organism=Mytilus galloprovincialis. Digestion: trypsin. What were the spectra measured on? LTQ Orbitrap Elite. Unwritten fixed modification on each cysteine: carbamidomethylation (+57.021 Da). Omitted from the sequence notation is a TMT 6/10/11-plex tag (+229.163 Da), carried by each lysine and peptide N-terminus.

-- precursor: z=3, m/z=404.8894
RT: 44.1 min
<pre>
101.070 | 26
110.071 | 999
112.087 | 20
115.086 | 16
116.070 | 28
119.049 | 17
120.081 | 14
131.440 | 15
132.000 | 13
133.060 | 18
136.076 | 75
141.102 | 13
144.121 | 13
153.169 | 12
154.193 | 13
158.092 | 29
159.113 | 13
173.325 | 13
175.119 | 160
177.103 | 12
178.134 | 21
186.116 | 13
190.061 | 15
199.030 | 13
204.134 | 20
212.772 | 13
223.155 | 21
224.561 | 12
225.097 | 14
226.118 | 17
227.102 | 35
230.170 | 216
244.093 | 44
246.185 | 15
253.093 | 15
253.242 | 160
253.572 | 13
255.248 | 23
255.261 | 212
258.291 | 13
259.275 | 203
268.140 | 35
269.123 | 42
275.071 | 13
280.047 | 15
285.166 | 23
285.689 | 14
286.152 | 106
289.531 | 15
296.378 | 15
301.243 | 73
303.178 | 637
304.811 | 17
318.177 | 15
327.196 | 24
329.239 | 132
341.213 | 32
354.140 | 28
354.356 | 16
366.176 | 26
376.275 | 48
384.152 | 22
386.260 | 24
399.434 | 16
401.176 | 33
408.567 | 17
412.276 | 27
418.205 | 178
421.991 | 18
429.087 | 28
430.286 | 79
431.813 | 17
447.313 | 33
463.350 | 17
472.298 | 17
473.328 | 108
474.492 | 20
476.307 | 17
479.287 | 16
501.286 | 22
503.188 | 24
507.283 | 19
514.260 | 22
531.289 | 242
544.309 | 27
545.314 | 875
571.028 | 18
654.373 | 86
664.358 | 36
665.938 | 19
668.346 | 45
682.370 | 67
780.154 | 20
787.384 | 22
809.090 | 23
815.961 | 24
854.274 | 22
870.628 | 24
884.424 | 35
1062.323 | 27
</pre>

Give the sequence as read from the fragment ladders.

Precursor at m/z 404.8894 and 3+, hence neutral mass 1211.646 Da.

y ladder, starting at 19.018 for water plus a proton, read from the C-terminus:
y1 175.119: +156.101 = R
y2 303.178: +128.059 = Q
y3 418.205: +115.027 = D
y4 531.289: +113.084 = L/I
y5 668.346: +137.057 = H
y7 884.424: +216.078 = perhaps D + T, or E + S (order unknown)
What remains between the final y ion and the whole peptide (MH+)? 328.23 = V with the terminal +229.16

We read the b series from the N-terminus, starting from a proton (1.007):
b1 329.239: +328.232 = V with the terminal +229.16
b2 430.286: +101.047 = T
b3 545.314: +115.028 = D
b4 682.370: +137.056 = H

The matched sequence, VTDHLDQR, has a theoretical mass of 1211.646 Da. The mass differences alone cannot distinguish L from I.

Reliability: 99%
Peak annotations: 101.070 imm(Q), 110.071 imm(H), 112.087 imm(R-NH3), 158.092 y(1)-NH3, 175.119 y(1), 225.097 int. DH-CO, 230.170 whole tag, 244.093 int. DQ, 253.093 int. DH, 285.166 y(2)-H2O, 286.152 y(2)-NH3, 301.243 a(1), 303.178 y(2), 329.239 b(1), 354.140 int. TDH, 366.176 int. DHL, 401.176 y(3)-NH3, 412.276 b(2)-H2O, 418.205 y(3), 430.286 b(2), 514.260 y(4)-NH3, 531.289 y(4), 545.314 b(3), 654.373 a(4), 664.358 b(4)-H2O, 668.346 y(5), 682.370 b(4), 884.424 y(7)